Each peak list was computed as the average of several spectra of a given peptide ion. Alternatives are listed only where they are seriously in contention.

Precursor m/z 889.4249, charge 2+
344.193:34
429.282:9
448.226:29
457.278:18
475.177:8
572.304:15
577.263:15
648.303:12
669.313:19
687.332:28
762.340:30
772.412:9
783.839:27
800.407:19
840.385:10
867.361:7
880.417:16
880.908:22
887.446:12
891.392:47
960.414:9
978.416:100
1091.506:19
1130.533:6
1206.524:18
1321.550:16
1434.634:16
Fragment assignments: {"y_3 +SWR": 448.226, "y_4 +E": 577.263, "y_5 +A": 648.303, "y_6 +N": 762.340, "y_7 +E": 891.392, "y_8 +S": 978.416, "y_9 +I": 1091.506, "y_10 +D": 1206.524, "y_11 +D": 1321.550, "y_12 +L": 1434.634, "b_3 +VLM": 344.193, "b_4 +L": 457.278, "b_5 +D": 572.304, "b_6 +D": 687.332, "b_7 +I": 800.407, "b_8 +S": 887.446, "b_10 +EN": 1130.533, "y_8-H2O": 960.414, "b_6-H2O": 669.313, "a_4": 429.282, "a_7": 772.412, "precursor-H2O++": 880.417, "precursor-NH3++": 880.908, "internal-MLDD": 475.177}
Peptide candidates:
* VLMLDDISENAESWR, near certain
Chemical formula: C76H120N20O27S
Intensity explained: 92%
Order not fixed by the main ion series: V1-M3, S13-R15

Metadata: This one is from Zea mays. Fragmentation technique: CID.